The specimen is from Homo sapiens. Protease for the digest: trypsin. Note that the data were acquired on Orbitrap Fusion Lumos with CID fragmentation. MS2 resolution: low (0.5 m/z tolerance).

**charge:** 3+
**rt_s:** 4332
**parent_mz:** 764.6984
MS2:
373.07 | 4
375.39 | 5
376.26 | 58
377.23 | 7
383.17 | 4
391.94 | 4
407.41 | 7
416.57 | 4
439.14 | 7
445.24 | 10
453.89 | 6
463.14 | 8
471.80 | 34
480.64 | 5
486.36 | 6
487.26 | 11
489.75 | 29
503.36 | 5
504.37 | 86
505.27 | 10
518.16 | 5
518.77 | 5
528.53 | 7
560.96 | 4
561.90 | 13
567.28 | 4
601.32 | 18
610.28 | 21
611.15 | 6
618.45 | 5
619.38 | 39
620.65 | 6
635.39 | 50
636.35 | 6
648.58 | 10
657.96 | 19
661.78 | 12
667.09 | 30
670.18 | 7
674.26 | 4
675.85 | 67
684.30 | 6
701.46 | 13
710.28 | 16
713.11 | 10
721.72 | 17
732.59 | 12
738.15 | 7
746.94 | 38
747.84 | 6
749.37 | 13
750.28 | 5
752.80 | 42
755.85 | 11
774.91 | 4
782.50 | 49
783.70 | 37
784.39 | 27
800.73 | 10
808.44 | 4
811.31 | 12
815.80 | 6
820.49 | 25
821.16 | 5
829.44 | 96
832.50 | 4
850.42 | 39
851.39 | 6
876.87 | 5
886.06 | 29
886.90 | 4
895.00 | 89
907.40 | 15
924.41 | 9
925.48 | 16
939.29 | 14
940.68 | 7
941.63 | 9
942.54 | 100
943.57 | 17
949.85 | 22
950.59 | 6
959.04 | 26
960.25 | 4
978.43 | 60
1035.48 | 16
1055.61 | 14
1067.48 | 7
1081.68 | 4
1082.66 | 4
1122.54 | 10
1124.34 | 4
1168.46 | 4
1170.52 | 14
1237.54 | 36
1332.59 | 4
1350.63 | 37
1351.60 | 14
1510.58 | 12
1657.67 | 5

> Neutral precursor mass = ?
In daltons, 2291.073, from (m/z − 1.00728) × 3.

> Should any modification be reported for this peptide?
Affirmative: a TMT 6/10/11-plex tag on the N-terminus, carbamidomethylation on C3, carbamidomethylation on C13 and a TMT 6/10/11-plex tag on K17.

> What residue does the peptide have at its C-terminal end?
Lysine (K).

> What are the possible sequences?
[TMT6plex]-GSC[Carbamidomethyl]NTTGAGSDIC[Carbamidomethyl]FMQK[TMT6plex] [99%]

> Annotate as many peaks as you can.
y1+: 376.26
y1+ isotope: 377.23
y4++: 391.94
y5++: 471.80
y2-H2O+: 486.36
y2-NH3+: 487.26
b8++: 489.75
y2+: 504.37
y2+ isotope: 505.27
b9++: 518.16
b10++: 561.90
b11-H2O++: 610.28
y3-NH3+: 618.45
b11++: 619.38
y3+: 635.39
y3+ isotope: 636.35
y9++: 657.96
b12-H2O++: 667.09
b12++: 675.85
y10-H2O++: 684.30
y11-H2O++: 713.11
y11++: 721.72
b13-H2O++: 746.94
b5+: 749.37
b5+ isotope: 750.28
b13++: 755.85
y4+: 782.50
b14-H2O++: 820.49
b14++: 829.44
b6+: 850.42
b6+ isotope: 851.39
b15-H2O++: 886.06
b15++: 895.00
b7+: 907.40
y5-H2O+: 924.41
y5-NH3+: 925.48
y5+: 942.54
y5+ isotope: 943.57
b16-H2O++: 949.85
b16++: 959.04
b8+: 978.43
b9+: 1035.48
y6+: 1055.61
b10+: 1122.54
y7+: 1170.52
b11+: 1237.54
b12-H2O+: 1332.59
b12+: 1350.63
b12+ isotope: 1351.60
b13+: 1510.58
b14+: 1657.67

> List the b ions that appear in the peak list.
b5, b6, b7, b8, b9, b10, b11, b12, b13, b14, b15 and b16.